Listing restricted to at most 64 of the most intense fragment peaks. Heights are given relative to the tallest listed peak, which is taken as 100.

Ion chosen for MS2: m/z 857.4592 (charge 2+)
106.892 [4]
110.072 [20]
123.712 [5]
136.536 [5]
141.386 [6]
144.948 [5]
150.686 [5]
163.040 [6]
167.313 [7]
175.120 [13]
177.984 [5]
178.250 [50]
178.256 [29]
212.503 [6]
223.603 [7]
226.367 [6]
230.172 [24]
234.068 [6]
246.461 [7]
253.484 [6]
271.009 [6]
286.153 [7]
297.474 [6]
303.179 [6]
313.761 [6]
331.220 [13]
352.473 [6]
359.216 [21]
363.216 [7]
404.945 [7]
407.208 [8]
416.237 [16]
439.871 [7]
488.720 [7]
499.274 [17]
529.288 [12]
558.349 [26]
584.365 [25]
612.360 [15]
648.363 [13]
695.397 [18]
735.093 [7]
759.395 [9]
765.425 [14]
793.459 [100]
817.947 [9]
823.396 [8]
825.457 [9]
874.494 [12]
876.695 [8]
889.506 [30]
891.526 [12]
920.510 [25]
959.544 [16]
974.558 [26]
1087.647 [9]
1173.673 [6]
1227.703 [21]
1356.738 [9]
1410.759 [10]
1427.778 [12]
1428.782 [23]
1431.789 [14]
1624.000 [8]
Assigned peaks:
175.120: y1 +R
303.179: y2 +Q
891.526: y7
359.216: b1 +[TMT6plex]-E
416.237: b2 +G
823.396: b5 +M[Oxidation]IM[Oxidation]
286.153: y2-NH3
874.494: y7-NH3
974.558: y8-CH4SO
1087.647: y9-CH4SO
499.274: b3-CH4SO
612.360: b4-CH4SO
759.395: b5-CH4SO
331.220: a1
825.457: p-CH4SO(2+)
110.072: Imm-H
230.172: cleaved tag
ID: [TMT6plex]-EGM[Oxidation]IM[Oxidation]PQHLIQR
Match probability: 90%
Chemical formula: C70[13C]4H125N20[15N]O21S2
Monoisotopic mass: 1712.8905 Da
Intensity explained: 27%
Source protein: Acetolactate synthase (Dhaf_3617, B8FQU7)
Protein's organism: Desulfitobacterium hafniense
Precursor neutral mass: 1712.904 Da

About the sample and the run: In terms of species, the sample is from Desulfitobacterium hafniense DCB-2. Conditions of this sample: strain: DCB-2; material: cells; extract: OFF-Gel peptide fraction; fraction: 09. The proteins had been digested by trypsin. These are HCD spectra acquired on Orbitrap Fusion Lumos.